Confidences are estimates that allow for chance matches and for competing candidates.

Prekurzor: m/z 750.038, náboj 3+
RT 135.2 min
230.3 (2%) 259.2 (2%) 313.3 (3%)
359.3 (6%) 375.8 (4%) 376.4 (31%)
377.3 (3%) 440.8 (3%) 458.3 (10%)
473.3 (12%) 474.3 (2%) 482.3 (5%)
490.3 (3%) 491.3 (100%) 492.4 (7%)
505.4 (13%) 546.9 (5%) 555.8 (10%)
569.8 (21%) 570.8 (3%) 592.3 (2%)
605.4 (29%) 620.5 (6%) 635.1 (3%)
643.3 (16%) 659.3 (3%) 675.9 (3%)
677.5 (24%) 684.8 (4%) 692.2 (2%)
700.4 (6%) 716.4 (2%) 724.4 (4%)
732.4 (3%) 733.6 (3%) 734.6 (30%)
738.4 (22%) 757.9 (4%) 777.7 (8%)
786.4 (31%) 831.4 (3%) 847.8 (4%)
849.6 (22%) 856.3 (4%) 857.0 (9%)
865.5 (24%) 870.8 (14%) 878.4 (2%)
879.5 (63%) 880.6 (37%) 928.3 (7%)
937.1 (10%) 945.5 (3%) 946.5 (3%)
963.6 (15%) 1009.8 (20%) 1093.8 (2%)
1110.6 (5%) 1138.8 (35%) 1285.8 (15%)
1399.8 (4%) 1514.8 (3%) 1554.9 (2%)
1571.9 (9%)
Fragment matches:
376.4  y1
491.3  y2
677.5  y3
734.6  y4
849.6  y5
963.6  y6
482.3  y6^2
1110.6  y7
555.8  y7^2
620.5  y8^2
684.8  y9^2
359.3  b1
458.3  b2
605.4  b3
1009.8  b6
505.4  b6^2
1138.8  b7
569.8  b7^2
1285.8  b8
643.3  b8^2
1399.8  b9
700.4  b9^2
1514.8  b10
757.9  b10^2
1571.9  b11
786.4  b11^2
879.5  b12^2
546.9  y7-18^2
1554.9  b11-17
777.7  b11-18^2
870.8  b12-18^2
377.3  y1 iso1
492.4  y2 iso1
Top hit: (tmt)-EVFFQEEFNDGWDK(tmt) - near certain
Bond coverage: 12 of 13
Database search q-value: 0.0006
From protein: Calnexin 1 (PAPYR_8154, A0ABQ8UFE8)
Protein positions: 59-72
Species: Paratrimastix pyriformis
Measured neutral mass: 2247.092 Da

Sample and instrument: Sample from Paratrimastix pyriformis. The proteins were cleaved with trypsin. The spectra come from Orbitrap Fusion, and fragmentation was by CID. Fragment masses are of low resolution, good to about 0.5 m/z.